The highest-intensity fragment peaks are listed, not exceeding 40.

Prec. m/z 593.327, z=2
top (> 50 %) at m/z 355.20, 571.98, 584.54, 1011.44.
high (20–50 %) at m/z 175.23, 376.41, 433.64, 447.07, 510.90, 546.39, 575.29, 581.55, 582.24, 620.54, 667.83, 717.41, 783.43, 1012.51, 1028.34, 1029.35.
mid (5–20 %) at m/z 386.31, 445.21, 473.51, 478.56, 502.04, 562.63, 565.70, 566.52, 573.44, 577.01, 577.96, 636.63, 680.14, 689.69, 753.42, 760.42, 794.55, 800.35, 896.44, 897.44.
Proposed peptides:
  [+229.1629]-GVSFYLDR	95%
PTMs: a TMT 6/10/11-plex tag on the N-terminus
Elemental formula: C52[13C]4H85N12[15N]O15
Backbone bonds with an ion: 6 of 7
From protein: SUN domain-containing protein 1 (Sun1, Q9D666)
Protein's organism: Mus musculus
Fragment assignments: y1+ 175.23, b2+ 386.31, a3+ 445.21, b3+ 473.51, p-H2O++ 584.54, b4+ 620.54, b5+ 783.43, y6+ 800.35, b6+ 896.44, b6+ M+1 897.44, b7+ 1011.44, b7+ M+1 1012.51

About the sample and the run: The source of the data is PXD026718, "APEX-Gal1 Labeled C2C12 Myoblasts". Sample species: Mus musculus. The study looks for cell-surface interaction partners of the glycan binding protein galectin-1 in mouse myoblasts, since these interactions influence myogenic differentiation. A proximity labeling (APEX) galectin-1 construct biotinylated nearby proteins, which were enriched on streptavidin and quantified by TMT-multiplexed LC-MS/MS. Sample conditions: strain: C2C12; material: myoblast cells; treatment: APEX-galectin-1 proximity labeling; extract: streptavidin enrichment of biotinylated proteins. Proteins were proteolysed with trypsin. For these measurements the instrument was Orbitrap Fusion and fragmentation was done by CID. Low-resolution MS/MS; allow 0.5 m/z on fragment masses.